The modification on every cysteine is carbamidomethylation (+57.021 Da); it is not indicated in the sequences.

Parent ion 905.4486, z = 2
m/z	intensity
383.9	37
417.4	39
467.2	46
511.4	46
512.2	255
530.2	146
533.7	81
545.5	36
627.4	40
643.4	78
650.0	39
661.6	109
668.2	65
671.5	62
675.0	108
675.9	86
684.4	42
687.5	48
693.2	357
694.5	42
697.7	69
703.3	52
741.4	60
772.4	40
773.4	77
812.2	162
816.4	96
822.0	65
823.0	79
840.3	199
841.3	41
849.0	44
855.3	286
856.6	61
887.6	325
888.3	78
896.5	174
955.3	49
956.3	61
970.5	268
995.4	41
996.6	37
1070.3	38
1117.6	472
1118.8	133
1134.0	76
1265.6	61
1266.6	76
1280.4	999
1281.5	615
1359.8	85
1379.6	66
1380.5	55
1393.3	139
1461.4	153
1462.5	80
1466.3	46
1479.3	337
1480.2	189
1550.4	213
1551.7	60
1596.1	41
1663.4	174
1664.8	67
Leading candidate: DAETIYFDNPVDVALK, very strong, 99%
Mods: none
Molecular formula: C82H124N18O28
Share of listed intensity explained: 67%
Bonds covered: 9 of 15
Species: Acetobacterium wieringae
Measured neutral mass: 1808.883 Da
Stretches of unproven order: D1-T4, P10-V13
Fragment ions: 512.2 [b(5)-H2O], 530.2 [b(5)], 675.0 [b(6)-H2O], 693.2 [b(6)], 741.4 [y(7)], 812.2 [a(7) or y(14)²⁺], 840.3 [b(7)], 841.3 [b(7) 13C], 855.3 [y(8)], 896.5 [prec-H2O²⁺], 955.3 [b(8)], 970.5 [y(9)], 1117.6 [y(10)], 1118.8 [y(10) 13C], 1280.4 [y(11)], 1281.5 [y(11) 13C], 1393.3 [y(12)], 1461.4 [b(13)-H2O], 1479.3 [b(13)], 1480.2 [b(13) 13C], 1550.4 [b(14)], 1663.4 [b(15)]

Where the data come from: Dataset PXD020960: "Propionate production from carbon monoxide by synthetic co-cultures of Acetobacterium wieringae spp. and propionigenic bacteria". Organisms in this study: Acetobacterium wieringae and Anaerotignum neopropionicum DSM 3847. Experimental condition: strain: Acetobacterium wieringae strain JM + Anaerotignum neopropionicum DSM 3847; material: cell pellet; treatment: carbon monoxide with 20 mM acetate; medium: basal medium with 1 mM formate, 0.1 g/L yeast extract, 20 mM acetate, CO/N2/CO2 (50:30:20) headspace; time: day 15; extract: SDS lysate, in-gel trypsin digest; fraction: gel slice 3. Protease: trypsin. The measurements used LTQ Orbitrap as the mass spectrometer and CID for fragmentation. MS2 resolution: low (0.5 m/z tolerance).